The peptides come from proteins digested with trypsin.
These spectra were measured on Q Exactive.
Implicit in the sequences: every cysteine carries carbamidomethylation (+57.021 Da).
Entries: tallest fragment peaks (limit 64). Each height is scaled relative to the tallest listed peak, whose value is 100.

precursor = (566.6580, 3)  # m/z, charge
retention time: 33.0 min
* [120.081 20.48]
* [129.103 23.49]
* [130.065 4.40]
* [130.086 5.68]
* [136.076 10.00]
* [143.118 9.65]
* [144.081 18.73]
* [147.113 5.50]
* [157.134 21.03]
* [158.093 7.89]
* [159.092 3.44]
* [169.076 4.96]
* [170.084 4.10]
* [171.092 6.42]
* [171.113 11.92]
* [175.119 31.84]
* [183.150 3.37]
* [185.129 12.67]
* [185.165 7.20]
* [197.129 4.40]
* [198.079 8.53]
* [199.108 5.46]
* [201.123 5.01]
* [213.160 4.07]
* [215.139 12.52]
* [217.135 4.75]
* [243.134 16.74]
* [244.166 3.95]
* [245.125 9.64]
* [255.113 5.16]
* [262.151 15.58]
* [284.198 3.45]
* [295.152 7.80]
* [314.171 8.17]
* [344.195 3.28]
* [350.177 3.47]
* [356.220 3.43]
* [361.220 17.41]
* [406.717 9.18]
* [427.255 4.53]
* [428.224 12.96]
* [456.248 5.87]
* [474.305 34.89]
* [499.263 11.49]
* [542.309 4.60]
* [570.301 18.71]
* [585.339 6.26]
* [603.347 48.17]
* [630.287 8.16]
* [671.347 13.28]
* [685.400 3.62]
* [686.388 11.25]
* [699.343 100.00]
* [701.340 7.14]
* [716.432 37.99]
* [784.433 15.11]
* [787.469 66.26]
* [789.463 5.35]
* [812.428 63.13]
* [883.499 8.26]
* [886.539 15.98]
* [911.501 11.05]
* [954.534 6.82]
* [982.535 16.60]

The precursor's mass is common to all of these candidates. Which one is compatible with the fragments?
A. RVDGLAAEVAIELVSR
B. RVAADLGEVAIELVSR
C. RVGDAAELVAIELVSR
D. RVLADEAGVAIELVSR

C. Compare the matched b and y ions: 14 for A, 14 for B, 18 for C and 13 for D.

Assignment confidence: 0.99
Fragment assignments: 143.118: internal VA-CO; 157.134: internal AI-CO; 158.093: y1-NH3; 171.113: internal VA; 175.119: y1; 185.129: internal AI; 185.165: internal LV-CO; 213.160: internal LV; 215.139: internal EL-CO; 243.134: internal EL; 245.125: y2-NH3; 262.151: y2; 284.198: internal LVA; 314.171: internal AEL; 344.195: y3-NH3; 350.177: b7 2+; 356.220: internal IEL; 361.220: y3; 406.717: b8 2+; 427.255: internal AIEL; 428.224: b4; 456.248: b9 2+; 474.305: y4; 499.263: b5; 542.309: a6; 570.301: b6; 585.339: y5-H2O; 603.347: y5; 671.347: a7; 699.343: b7; 716.432: y6; 784.433: a8; 787.469: y7; 812.428: b8; 883.499: a9; 886.539: y8; 911.501: b9; 954.534: a10; 982.535: b10